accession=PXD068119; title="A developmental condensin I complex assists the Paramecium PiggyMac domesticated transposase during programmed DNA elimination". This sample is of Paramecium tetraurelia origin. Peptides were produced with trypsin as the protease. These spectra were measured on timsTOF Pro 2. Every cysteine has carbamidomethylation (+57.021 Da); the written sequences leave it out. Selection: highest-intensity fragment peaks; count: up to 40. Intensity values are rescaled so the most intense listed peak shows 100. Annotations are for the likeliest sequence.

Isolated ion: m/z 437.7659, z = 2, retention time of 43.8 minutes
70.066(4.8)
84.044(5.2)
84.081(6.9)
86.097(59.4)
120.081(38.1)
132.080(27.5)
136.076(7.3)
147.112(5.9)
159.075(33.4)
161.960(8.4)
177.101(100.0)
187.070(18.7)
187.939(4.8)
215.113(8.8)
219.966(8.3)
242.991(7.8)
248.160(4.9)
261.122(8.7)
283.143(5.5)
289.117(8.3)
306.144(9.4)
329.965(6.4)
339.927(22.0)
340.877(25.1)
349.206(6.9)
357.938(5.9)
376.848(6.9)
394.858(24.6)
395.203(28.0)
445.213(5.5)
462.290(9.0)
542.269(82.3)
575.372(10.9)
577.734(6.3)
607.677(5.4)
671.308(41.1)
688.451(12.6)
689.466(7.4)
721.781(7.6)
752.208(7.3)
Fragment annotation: 147.112 y1 +K | 248.160 y2 +T | 349.206 y3 +T | 462.290 y4 +L | 575.372 y5 +L | 688.451 y6 +L | 187.070 b2 +DA | 159.075 a2 | 84.081 immonium K-NH3 | 86.097 immonium L/I
First choice: DALLLTTK
Probability correct: 0.99
Molecular formula: C39H71N9O13 | Calculated mass: 873.5171 Da | Precursor error: +0.1 ppm | Matched intensity: 24% | Bond coverage: 6 of 7 | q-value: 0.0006 | Observed mass: 873.517 Da | Order not shown by the fragments: D1-A2